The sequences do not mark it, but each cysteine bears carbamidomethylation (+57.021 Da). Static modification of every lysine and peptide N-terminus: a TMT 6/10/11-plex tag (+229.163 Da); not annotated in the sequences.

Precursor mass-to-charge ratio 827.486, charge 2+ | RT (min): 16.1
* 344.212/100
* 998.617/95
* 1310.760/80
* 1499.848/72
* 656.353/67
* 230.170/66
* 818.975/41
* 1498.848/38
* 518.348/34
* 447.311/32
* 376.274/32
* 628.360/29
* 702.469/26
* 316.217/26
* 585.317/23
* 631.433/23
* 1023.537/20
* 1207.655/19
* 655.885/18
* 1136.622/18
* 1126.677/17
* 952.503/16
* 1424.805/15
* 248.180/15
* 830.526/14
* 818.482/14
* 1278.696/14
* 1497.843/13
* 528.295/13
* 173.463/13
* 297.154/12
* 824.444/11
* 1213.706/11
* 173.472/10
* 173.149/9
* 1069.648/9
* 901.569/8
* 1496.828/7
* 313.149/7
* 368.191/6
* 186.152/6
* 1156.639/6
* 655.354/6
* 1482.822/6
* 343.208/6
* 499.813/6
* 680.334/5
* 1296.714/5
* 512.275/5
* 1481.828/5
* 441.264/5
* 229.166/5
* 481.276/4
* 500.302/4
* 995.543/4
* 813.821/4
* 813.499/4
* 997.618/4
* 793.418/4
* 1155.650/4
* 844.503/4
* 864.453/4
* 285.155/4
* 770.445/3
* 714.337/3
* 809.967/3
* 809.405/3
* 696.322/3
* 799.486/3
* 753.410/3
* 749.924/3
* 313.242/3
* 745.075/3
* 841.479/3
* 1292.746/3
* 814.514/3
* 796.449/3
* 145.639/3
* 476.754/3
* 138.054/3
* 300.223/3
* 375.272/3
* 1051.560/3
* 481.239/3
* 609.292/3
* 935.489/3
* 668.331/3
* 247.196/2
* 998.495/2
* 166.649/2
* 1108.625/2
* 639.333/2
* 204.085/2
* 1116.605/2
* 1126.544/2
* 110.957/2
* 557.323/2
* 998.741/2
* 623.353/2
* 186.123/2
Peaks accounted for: y1 at 376.27; y2 at 447.31; y3 at 518.35; y4 at 631.43; y5 at 702.47; y6 at 830.53; y7 at 901.57; y8 at 998.62; y8 2+ at 499.81; y9 at 1069.65; y10 at 1126.68; y11 at 1213.71; y12 at 1310.76; y12 2+ at 655.89; b1 at 344.21; b2 at 441.26; b3 at 528.30; b4 at 585.32; b5 at 656.35; b6 at 753.41; b7 at 824.44; b8 at 952.50; b9 at 1023.54; b10 at 1136.62; b11 at 1207.66; b12 at 1278.70; y6-NH3 at 813.50; y12-H2O at 1292.75; b5-NH3 at 639.33; a1 at 316.22; a3 at 500.30; a4 at 557.32; a5 at 628.36; a7 at 796.45; a9 at 995.54; a10 at 1108.63; parent-H2O 2+ at 818.48; parent-NH3 2+ at 818.98; internal PAQ at 297.15; internal PSGA at 313.15; internal APAQ at 368.19; internal PSGAPA at 481.24; internal PAQAL at 481.28; cleaved tag at 230.17
Sequence: NPSGAPAQALAAK - 99%
Mods: only the fixed ones
Chemical formula: C67[13C]8H126N18[15N]2O21
Theoretical neutral mass: 1652.9615 Da
Intensity explained: 73%
Cleavages seen: 12 of 12
Organism: Chaetomium thermophilum

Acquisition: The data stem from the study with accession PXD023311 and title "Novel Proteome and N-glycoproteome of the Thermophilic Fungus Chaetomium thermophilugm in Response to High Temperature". The sample comes from Thermochaetoides thermophila. Sample details: strain: CGMCC 3.17990; material: mycelium; medium: CCM medium; time: 3 days growth; temperature: 30, 50 and 55 °C mixed in one TMT set; fraction: 14. The digestion used trypsin. Note that the data were acquired on Q Exactive Plus with HCD fragmentation.